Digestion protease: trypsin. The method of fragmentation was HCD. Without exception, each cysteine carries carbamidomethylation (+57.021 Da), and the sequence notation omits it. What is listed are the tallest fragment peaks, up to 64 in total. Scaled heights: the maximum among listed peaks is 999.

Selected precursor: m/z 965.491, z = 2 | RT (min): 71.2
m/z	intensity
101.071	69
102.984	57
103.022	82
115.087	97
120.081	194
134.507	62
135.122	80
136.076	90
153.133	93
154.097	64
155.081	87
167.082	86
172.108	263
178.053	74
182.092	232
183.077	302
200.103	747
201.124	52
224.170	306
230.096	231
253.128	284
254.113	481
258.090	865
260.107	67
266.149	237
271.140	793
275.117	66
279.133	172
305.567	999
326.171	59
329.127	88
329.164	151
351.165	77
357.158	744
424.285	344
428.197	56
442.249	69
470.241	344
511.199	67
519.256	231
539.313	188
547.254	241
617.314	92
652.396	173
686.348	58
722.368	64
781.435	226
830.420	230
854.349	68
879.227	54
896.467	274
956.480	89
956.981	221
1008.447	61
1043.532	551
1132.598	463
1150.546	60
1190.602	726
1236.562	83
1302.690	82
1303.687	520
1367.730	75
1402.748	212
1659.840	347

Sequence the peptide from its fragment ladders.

The uncharged mass of the precursor at m/z 965.491 (2+) is 1928.967 Da.

y ladder from the C-terminus, baseline water + proton = 19.018:
y1 153.133: +134.115 = K(+6.02)
y2 224.170: +71.037 = A
y4 424.285: +200.115 = a gap consistent with L/I + S, or T + V
y5 539.313: +115.028 = D
y6 652.396: +113.083 = L/I
y7 781.435: +129.039 = E
y8 896.467: +115.032 = D
y9 1043.532: +147.065 = F
y10 1190.602: +147.070 = F
y11 1303.687: +113.085 = L/I
y12 1402.748: +99.061 = V
y14 1659.840: +257.092 = a gap consistent with C(+57.02) + P, or E + Q
Remaining mass between the last y ion and MH+: 270.13 = a gap consistent with N + R

b series, reading in from the N-terminus, initial value a proton (1.007):
b2 200.103: +199.096 = a gap consistent with A + Q
b3 271.140: +71.037 = A

Sequence with mass gaps: [199.096]A[257.092]VLFFDELD[200.115]AK[+6.0201]. L stands for leucine or isoleucine, which have the same mass.

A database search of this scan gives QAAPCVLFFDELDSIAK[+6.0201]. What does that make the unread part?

The gap of 199.096 is QA, calculated 199.096.
The gap of 257.092 is PC[+57.0215], calculated 257.083.
The gap of 200.115 is SI, calculated 200.116.
The peptide's calculated mass is 1928.965 Da.

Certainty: 0.99
Fragment annotation: 258.090 = PC internal; 271.140 = b3; 200.103 = b2; 357.158 = PCV internal; 1190.602 = y10; 1043.532 = y9; 1303.687 = y11; 254.113 = b3-NH3; 1659.840 = y14; 424.285 = y4; 470.241 = PCVL internal; 224.170 = y2; 183.077 = b2-NH3; 253.128 = b3-H2O; 896.467 = y8; 172.108 = a2; 182.092 = b2-H2O; 230.096 = PC-CO internal; 830.420 = y14²⁺; 781.435 = y7; 956.981 = precursor-NH3²⁺; 1402.748 = y12; 120.081 = Imm-F; 539.313 = y5; 652.396 = y6; 153.133 = y1; 617.314 = PCVLF internal; 956.480 = precursor-H2O²⁺; 329.127 = APC internal; 135.122 = y1-H2O; 351.165 = b4-NH3; 101.071 = a1; 260.107 = CV internal; 511.199 = b5-NH3; 722.368 = b7-H2O; 428.197 = APCV internal; 201.124 = SI internal